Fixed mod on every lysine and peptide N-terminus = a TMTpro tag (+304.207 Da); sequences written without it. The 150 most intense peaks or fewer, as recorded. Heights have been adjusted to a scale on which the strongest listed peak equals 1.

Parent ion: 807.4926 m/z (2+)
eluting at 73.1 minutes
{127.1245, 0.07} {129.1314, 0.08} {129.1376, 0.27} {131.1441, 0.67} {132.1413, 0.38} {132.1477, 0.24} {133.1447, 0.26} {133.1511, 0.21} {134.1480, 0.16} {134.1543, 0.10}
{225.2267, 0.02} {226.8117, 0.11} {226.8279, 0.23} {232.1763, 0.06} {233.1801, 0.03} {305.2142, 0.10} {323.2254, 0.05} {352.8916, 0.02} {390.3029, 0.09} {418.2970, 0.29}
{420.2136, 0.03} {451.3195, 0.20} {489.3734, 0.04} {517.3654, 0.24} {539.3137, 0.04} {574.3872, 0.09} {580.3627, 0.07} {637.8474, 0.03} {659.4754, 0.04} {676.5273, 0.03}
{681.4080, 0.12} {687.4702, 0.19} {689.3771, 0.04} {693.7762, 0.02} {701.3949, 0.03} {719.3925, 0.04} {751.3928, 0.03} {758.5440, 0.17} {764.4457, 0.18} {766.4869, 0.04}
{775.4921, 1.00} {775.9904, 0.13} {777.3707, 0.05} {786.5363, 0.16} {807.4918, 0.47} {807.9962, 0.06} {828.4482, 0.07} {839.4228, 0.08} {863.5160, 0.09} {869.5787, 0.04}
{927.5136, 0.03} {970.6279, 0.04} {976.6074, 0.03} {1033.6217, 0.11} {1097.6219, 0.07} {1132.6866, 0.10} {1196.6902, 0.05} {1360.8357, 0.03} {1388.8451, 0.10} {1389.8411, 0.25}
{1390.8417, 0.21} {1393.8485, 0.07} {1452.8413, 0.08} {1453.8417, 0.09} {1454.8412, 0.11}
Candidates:
1. LVGLVM[Oxidation]TEK | near certain, 99%
Modified residues: oxidation on M6 | Calculated mass: 1612.9719 Da | Precursor mass error: -0.8 ppm | Matched intensity: 77% | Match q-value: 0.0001 | Observed mass: 1612.971 Da
Fragment ions:
- y1 +K, 451.3195
- y2 +E, 580.3627
- y3 +T, 681.4080
- y4 +M[Oxidation], 828.4482
- y5 +V, 927.5136
- y7 +GL, 1097.6219
- y8 +V, 1196.6902
- b1 +L, 418.2970
- b2 +V, 517.3654
- b3 +G, 574.3872
- b4 +L, 687.4702
- b5 +V, 786.5363
- y4-CH4SO, 764.4457
- y5-CH4SO, 863.5160
- y7-CH4SO, 1033.6217
- y8-CH4SO, 1132.6866
- b6-CH4SO, 869.5787
- b7-CH4SO, 970.6279
- a1, 390.3029
- a2, 489.3734
- a4, 659.4754
- a5, 758.5440
- precursor-CH4SO++, 775.4921
- precursor++, 807.4918
- intact tag, 305.2142
- tag reporter, 127.1245
- tag reporter, 129.1314
- tag reporter, 129.1376
- tag reporter, 131.1441
- tag reporter, 132.1413
- tag reporter, 132.1477
- tag reporter, 133.1447
- tag reporter, 133.1511
- tag reporter, 134.1480
- tag reporter, 134.1543
- precursor-CH4SO++ isotope, 775.9904
- precursor++ isotope, 807.9962

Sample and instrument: Protease used: trypsin. The experiment used Orbitrap Fusion Lumos as its mass spectrometer.